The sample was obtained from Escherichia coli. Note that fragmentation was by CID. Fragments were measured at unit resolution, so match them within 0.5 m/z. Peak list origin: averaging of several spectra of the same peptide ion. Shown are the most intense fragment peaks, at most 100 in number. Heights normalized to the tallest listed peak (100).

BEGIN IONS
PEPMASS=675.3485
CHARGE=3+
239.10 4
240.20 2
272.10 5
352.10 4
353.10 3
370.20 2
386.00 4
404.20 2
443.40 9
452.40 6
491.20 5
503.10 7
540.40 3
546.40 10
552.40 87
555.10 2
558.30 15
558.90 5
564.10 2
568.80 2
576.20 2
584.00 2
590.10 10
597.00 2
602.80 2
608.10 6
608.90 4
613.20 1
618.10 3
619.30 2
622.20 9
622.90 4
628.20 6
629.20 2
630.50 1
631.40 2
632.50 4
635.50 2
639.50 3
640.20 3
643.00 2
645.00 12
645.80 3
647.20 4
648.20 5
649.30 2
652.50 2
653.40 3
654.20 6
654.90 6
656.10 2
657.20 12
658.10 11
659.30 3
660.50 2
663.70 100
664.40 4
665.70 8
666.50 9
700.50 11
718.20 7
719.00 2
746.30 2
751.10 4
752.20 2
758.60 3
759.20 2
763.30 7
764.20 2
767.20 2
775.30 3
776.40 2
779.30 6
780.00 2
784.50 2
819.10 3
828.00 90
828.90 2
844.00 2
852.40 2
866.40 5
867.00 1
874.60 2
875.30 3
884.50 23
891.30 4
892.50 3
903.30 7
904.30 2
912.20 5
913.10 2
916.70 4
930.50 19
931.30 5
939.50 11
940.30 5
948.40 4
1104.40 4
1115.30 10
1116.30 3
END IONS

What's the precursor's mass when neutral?
By the relation M = (m/z − 1.00728) × 3, M is 2023.024 Da.

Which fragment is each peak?
491.20 y_4 | 628.20 y_5 | 775.30 y_6 | 903.30 y_7 | 1115.30 y_9 | 558.30 y_9(2+) | 622.20 y_10(2+) | 700.50 y_12(2+) | 828.00 y_15(2+) | 884.50 y_16(2+) | 590.10 y_16(3+) | 370.20 b_3 | 546.40 y_15-18(3+) | 939.50 y_17-18(2+) | 239.10 b_2-18 | 552.40 y_15(3+) or b_11-18(2+) | 629.20 y_5+i | 776.40 y_6+i | 904.30 y_7+i | 1116.30 y_9+i

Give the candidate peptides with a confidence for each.
QQLPGTGVKPDQFHSQTR [almost certain]

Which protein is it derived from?
2-oxoglutarate dehydrogenase E1 component (sucA, P0AFG3), residues 46 to 63.

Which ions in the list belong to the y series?
y4, y5, y6, y7, y9, y10, y12, y15 and y16.

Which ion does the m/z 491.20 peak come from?
The peak at m/z 491.20 belongs to y_4, i.e. the last 4 residues (SQTR), charge 1+.

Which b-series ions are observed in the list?
b3.